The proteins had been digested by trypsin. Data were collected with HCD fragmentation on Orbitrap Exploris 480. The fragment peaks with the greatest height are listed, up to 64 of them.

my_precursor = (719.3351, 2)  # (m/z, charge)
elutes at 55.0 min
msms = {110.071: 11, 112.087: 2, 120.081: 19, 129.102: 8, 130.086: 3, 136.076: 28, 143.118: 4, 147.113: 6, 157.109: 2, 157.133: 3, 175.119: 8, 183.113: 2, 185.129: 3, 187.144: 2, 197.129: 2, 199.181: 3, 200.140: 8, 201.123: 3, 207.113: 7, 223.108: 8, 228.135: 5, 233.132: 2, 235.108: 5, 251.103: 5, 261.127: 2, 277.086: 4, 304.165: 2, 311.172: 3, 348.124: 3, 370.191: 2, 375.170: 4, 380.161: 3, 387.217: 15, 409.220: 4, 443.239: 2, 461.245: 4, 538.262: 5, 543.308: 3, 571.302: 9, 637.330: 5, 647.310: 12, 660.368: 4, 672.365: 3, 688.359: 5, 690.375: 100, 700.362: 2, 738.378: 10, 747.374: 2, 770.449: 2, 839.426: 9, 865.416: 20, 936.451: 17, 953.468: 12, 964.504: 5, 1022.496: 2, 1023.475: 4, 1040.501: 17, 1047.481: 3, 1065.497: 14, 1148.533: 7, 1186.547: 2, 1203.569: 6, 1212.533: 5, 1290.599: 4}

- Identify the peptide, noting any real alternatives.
  - FSYSNTTVESFR (99%)

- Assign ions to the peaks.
  R-17 immonium (112.087), F immonium (120.081), Y immonium (136.076), y1-18 (157.109), y1 (175.119), a2 (207.113), b2 (235.108), b3-18 (380.161), y3 (409.220), y4 (538.262), y5 (637.330), y6 (738.378), y7 (839.426), y8-17 (936.451), y8 (953.468), y9-18 (1022.496), y9-17 (1023.475), y9 (1040.501), y10-17 (1186.547), y10 (1203.569), y11 (1290.599)

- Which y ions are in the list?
  y1, y3, y4, y5, y6, y7, y8, y9, y10 and y11.